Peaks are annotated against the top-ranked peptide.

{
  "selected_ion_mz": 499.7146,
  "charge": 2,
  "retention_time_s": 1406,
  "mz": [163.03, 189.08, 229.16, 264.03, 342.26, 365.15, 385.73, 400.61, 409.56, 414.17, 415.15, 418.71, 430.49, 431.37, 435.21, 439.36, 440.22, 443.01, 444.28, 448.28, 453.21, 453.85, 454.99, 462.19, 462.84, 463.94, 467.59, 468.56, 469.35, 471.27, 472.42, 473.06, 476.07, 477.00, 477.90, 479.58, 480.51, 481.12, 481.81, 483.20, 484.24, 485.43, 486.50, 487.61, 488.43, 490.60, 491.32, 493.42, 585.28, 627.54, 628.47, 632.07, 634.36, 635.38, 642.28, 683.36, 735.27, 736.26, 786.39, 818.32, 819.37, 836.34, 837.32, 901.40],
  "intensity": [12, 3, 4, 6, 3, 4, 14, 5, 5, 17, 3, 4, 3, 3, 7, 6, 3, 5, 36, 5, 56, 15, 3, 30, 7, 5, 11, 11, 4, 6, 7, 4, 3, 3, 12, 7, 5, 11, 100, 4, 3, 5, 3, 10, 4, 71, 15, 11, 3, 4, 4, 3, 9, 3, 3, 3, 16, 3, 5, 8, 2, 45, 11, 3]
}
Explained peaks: y2+ 163.03, y3+ 264.03, y4+ 365.15, b5+ 634.36, b6+ 735.27, b7+ 836.34, b8++ 462.19, b7-H2O+ 818.32, parent-H2O++ 490.60, b5+ M+1 635.38, b6+ M+1 736.26, b7-H2O+ M+1 819.37, b7+ M+1 837.32
First choice: FHSDFTTSG (confidence 99%)
Elemental formula: C44H59N11O16 | Theoretical neutral mass: 997.4141 Da | Mass error: +0.5 ppm | Neutral mass: 997.415 Da

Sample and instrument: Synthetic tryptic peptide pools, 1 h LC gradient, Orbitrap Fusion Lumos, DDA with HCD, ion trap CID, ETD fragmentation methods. Peptides were fragmented with CID. Fragment m/z values are accurate only to about 0.5. Origin: chemical peptide synthesis.